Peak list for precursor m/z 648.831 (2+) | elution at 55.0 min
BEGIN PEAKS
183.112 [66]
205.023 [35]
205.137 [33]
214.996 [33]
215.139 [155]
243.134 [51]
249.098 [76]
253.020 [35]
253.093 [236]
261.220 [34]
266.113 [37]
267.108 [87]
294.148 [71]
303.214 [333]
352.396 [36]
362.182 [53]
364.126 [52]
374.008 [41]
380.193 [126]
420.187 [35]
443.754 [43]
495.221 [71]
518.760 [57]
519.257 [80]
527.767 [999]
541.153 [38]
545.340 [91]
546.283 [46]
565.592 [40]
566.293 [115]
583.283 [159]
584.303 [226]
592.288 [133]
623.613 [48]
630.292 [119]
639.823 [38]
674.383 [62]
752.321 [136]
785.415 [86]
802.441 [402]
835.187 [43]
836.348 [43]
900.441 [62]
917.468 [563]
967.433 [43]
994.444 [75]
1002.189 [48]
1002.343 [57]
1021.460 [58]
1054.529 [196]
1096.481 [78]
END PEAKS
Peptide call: LEHDQELEKR (confident)
PTMs: none
Explained intensity: 74%
Bonds covered: 7 of 9
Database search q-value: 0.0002
Cleavage: one end was not made by the enzyme
Matched peaks: 215.139 -> a2 | 243.134 -> b2 | 249.098 -> int. EH-H2O | 253.093 -> int. HD | 267.108 -> int. EH | 303.214 -> y2 | 362.182 -> b3-H2O | 380.193 -> b3 | 495.221 -> b4 | 518.760 -> y8-H2O 2+ | 519.257 -> y8-NH3 2+ | 527.767 -> y8 2+ | 545.340 -> y4 | 583.283 -> y9-H2O 2+ | 592.288 -> y9 2+ | 639.823 -> prec-H2O 2+ | 674.383 -> y5 | 752.321 -> b6 | 785.415 -> y6-NH3 | 802.441 -> y6 | 900.441 -> y7-NH3 | 917.468 -> y7 | 994.444 -> b8 | 1054.529 -> y8

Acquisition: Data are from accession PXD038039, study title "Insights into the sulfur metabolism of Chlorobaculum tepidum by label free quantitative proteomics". Sample origin: Chlorobaculum tepidum TLS. Conditions of this sample: material: whole cell lysate; time: 40 hours post incubation. Proteolysis: trypsin. Which fragmentation method? HCD.